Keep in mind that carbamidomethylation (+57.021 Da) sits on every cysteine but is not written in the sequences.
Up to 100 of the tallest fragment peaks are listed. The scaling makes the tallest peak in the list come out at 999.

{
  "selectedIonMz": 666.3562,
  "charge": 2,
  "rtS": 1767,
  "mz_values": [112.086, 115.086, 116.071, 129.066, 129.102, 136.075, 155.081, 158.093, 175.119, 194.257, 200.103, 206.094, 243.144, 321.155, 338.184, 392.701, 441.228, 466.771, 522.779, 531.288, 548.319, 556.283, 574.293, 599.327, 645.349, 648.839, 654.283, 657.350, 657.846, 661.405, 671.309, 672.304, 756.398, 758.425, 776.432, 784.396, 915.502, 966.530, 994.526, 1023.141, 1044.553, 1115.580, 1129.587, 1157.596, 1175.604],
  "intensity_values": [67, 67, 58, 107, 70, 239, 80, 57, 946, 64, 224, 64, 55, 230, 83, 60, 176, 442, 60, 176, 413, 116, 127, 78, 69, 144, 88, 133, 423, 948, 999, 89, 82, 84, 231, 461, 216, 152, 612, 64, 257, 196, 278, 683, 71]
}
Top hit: AGAAERDLPLYR
ID confidence: 99%
Modifications: none
Calculated monoisotopic mass: 1330.6993 Da
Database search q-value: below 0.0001
Source protein: Gamma-enolase (Eno2, P17183)
Location: 121-132
Organism: Mus musculus
Neutral mass: 1330.698 Da
Order taken from the database: A1-G2
Marked peaks: 112.09 imm(R-NH3) | 129.07 b2 | 136.08 imm(Y) | 158.09 y1-NH3 | 175.12 y1 | 200.10 b3 | 321.16 y2-NH3 | 338.18 y2 | 392.70 b8 2+ | 441.23 b9 2+ | 466.77 y7 2+ | 522.78 y8-NH3 2+ | 531.29 y8 2+ | 548.32 y4 | 556.28 b6 | 654.28 b7-NH3 | 657.35 precursor-H2O 2+ | 657.85 precursor-NH3 2+ | 661.41 y5 | 671.31 b7 | 756.40 a8 | 758.43 y6-H2O | 776.43 y6 | 784.40 b8 | 915.50 y7-NH3 | 966.53 a10 | 994.53 b10 | 1044.55 y8-NH3 | 1115.58 y9-NH3 | 1157.60 b11

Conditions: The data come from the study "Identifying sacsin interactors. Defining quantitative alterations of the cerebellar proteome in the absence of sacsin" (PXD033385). The study covers Homo sapiens and Mus musculus. Enzymatic digestion was performed using trypsin. Fragmentation was done with HCD.